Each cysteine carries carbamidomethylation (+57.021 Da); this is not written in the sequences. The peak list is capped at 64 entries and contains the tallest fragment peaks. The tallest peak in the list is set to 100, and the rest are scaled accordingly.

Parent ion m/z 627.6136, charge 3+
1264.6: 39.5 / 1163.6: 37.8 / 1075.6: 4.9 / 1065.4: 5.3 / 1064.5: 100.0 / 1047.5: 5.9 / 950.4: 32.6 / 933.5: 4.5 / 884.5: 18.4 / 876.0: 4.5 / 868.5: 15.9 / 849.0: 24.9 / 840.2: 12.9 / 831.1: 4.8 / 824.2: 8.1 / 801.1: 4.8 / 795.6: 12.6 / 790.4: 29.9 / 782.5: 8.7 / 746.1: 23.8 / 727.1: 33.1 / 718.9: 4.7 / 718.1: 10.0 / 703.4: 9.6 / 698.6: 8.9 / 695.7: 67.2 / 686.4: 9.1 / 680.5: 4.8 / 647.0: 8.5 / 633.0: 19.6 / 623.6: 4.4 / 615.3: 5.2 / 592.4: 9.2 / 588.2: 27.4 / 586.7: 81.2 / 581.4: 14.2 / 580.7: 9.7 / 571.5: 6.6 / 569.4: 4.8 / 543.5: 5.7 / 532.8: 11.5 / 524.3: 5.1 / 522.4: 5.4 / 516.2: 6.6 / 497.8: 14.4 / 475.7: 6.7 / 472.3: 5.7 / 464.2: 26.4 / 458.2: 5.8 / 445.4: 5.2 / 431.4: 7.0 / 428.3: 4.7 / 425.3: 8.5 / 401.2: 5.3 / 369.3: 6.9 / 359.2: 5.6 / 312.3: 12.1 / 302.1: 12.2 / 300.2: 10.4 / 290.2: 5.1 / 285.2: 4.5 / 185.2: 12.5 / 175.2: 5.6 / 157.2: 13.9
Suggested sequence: LADEGMTVNCSDYLHR
Match confidence: near certain, 99%
PTMs: only the fixed ones; Molecular formula: C77H121N23O28S2; Calculated monoisotopic mass: 1879.8193 Da; Mass error: -0.2 ppm; Share of listed intensity explained: 52%; Backbone bonds with an ion: 14 of 15
Ion assignments: 157.2 is a_2 or y_1-H2O; 175.2 is y_1; 185.2 is b_2; 300.2 is b_3; 312.3 is y_2; 401.2 is a_4; 425.3 is y_3; 475.7 is y_7++; 532.8 is y_8++; 580.7 is b_11-H2O++; 633.0 is y_10++; 686.4 is y_5-NH3; 698.6 is y_11++; 703.4 is y_5; 718.1 is y_12-H2O++; 727.1 is y_12++; 782.5 is y_13-H2O++; 790.4 is y_6; 849.0 is y_14++; 884.5 is y_15++; 933.5 is y_7-NH3; 950.4 is y_7; 1047.5 is y_8-NH3; 1064.5 is y_8; 1065.4 is y_8 isotope; 1163.6 is y_9; 1264.6 is y_10

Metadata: Conditions of this sample: run type: fraction series; organism: Candidatus Nanohaloarchaeum antarcticus with Halorubrum lacusprofundi (enrichment co-culture); material: cells (whole cell protein extract); extract: SDS-PAGE gel slice, in-gel trypsin digest; fraction: gel slice 52-95 kDa. Enzyme used for proteolysis: trypsin. Tandem mass spectra were obtained on Orbitrap Fusion Lumos. Expect fragment mass errors of up to 0.5 m/z.